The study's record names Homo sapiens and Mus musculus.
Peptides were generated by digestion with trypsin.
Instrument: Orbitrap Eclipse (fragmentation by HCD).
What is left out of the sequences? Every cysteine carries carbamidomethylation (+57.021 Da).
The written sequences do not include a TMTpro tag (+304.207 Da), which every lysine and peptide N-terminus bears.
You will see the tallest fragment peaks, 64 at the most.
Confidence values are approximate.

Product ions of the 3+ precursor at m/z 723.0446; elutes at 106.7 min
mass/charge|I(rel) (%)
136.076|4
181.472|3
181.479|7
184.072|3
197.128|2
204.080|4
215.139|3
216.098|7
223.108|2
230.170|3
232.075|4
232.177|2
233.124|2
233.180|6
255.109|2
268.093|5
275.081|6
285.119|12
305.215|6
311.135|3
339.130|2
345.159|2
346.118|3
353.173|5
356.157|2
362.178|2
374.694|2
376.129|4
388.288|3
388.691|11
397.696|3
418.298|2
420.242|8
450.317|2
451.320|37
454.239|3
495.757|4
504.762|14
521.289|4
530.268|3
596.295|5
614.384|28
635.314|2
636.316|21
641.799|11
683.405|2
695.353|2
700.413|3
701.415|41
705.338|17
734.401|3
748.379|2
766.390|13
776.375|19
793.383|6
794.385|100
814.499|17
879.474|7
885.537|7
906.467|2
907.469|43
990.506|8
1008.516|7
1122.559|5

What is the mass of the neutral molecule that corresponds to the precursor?
The calculation (m/z − 1.00728) × 3 returns 2166.112 Da.

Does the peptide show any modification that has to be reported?
No, nothing to report.

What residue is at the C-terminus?
Lysine (K).

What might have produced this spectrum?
{"DTDSAITNCALSYK": "99%"}

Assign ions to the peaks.
136.076: Imm-Y
197.128: int(IT-H2O)
204.080: int(CA-CO)
215.139: int(IT)
216.098: int(TN)
232.075: int(CA)
275.081: int(NC)
305.215: whole tag
345.159: int(CAL)
346.118: int(NCA)
376.129: int(TNC)
420.242: b1
451.320: y1
521.289: b2
614.384: y2
636.316: b3
683.405: y3-H2O
701.415: y3
705.338: b4-H2O
766.390: a5
776.375: b5-H2O
794.385: b5
814.499: y4
879.474: a6
885.537: y5
907.469: b6
990.506: b7-H2O
1008.516: b7
1122.559: b8

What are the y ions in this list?
y1, y2, y3, y4 and y5.

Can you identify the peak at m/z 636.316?
That peak, m/z 636.316, is b3: the first 3 residues (DTD), charge 1+.

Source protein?
Tenascin (TNC, P24821, Homo sapiens), residues 2128 to 2141; the same sequence is also encoded elsewhere (other genes: 1).